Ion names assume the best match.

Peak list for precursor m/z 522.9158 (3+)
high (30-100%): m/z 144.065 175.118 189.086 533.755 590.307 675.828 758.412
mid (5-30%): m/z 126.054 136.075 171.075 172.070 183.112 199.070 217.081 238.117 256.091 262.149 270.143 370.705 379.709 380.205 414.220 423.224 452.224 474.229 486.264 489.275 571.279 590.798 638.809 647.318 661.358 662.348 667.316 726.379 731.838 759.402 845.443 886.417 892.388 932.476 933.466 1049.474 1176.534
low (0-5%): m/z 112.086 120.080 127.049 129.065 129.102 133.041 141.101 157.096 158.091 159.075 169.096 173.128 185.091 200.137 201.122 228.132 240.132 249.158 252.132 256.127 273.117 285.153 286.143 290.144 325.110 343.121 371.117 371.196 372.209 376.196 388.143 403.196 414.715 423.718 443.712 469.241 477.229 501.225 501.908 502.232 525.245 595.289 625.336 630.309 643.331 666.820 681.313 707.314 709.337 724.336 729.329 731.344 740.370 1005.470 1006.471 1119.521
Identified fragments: 175.118 = y1+ +R, 290.144 = y2+ +D, 486.264 = y4+ +PV, 372.209 = y6++ +TR, 452.224 = y7++ +C[Carbamidomethyl], 533.755 = y8++ +Y, 647.318 = y10++ +NL, 675.828 = y11++ +G, 217.081 = b2+ +DT, 388.143 = b4+ +GN, 501.225 = b5+ +L, 158.091 = y1-NH3+, 273.117 = y2-NH3+, 469.241 = y4-NH3+, 625.336 = y5-NH3+, 726.379 = y6-NH3+, 886.417 = y7-NH3+, 443.712 = y7-NH3++, 1049.474 = y8-NH3+, 525.245 = y8-NH3++, 638.809 = y10-NH3++, 666.820 = y11-H2O++, 667.316 = y11-NH3++, 199.070 = b2-H2O+, 256.091 = b3-H2O+, 371.117 = b4-NH3+, 189.086 = a2+, 159.075 = int. TG, 172.070 = int. GN, 200.137 = int. NL-CO, 228.132 = int. NL, 285.153 = int. GNL, 112.086 = immonium R-NH3, 133.041 = immonium C(cam), 136.075 = immonium Y
Best candidate: DTGNLYC[Carbamidomethyl]TRPVDR, 99%
Chemical formula: C64H103N21O23S | Share of listed intensity explained: 48% | Bonds covered: 9 of 12 | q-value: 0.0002 | From protein: Desmocollin-2 (DSC2, Q02487) | Location: 191-203 | Precursor neutral mass: 1565.726 Da | Order not fixed by the main ion series: D1-T2, T8-R9, P10-V11

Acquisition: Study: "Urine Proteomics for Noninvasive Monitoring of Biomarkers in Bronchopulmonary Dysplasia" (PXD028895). Source species: Homo sapiens. Experimental condition: material: urine; time: within 72 hours of birth; extract: MStern Blotting tryptic digest. Peptides were generated by digestion with trypsin. Note that the data were acquired on Q Exactive with HCD fragmentation.